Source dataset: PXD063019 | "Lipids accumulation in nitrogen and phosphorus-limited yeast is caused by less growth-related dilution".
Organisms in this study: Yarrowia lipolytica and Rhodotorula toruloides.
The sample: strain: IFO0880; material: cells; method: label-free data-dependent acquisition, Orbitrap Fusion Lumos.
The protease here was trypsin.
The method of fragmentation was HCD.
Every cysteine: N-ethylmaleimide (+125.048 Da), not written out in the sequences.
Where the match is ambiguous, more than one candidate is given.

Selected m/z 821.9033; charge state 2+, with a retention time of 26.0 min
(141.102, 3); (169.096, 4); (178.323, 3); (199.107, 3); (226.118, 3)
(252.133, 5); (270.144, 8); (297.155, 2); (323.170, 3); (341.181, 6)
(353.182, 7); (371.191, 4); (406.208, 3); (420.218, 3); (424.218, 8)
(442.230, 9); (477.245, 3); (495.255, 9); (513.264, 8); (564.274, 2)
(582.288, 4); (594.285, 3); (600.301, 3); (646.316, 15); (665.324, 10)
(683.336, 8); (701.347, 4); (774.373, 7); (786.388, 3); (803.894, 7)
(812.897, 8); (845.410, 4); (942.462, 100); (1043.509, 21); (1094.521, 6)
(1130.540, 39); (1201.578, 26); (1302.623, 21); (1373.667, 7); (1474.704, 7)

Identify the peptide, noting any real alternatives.
APTATASTPAGAPEASSR
Certainty: secure
Could also be: n/a

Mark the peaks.
y10 = 942.462; y12 = 1130.540; y13 = 1201.578; y14 = 1302.623; y11 = 1043.509; y6 = 646.316; b5 = 442.230; b6-18 = 495.255; b3 = 270.144; b6 = 513.264; b5-18 = 424.218; precursor-18^2+ = 812.897; b8-18 = 683.336; y16 = 1474.704; y8 = 774.373; y15 = 1373.667; b4 = 341.181; b3-18 = 252.133; b7-18 = 582.288; PTAT internal = 371.191; b8 = 701.347; y9 = 845.410; b2 = 169.096; a2 = 141.102; b4-18 = 323.170; y4 = 420.218; y17^2+ = 786.388; PAG internal = 226.118; b7 = 600.301; PT internal = 199.107; PAGA internal = 297.155

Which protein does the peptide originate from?
Small ribosomal subunit protein mS33 (FGENESH: predicted gene_7.183, A0A0K3CH63, Rhodotorula toruloides), residues 30 to 47.

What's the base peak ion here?
It is y10 at m/z 942.462: the last 10 residues (PAGAPEASSR), charge 1+.

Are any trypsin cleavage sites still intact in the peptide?
No site was missed.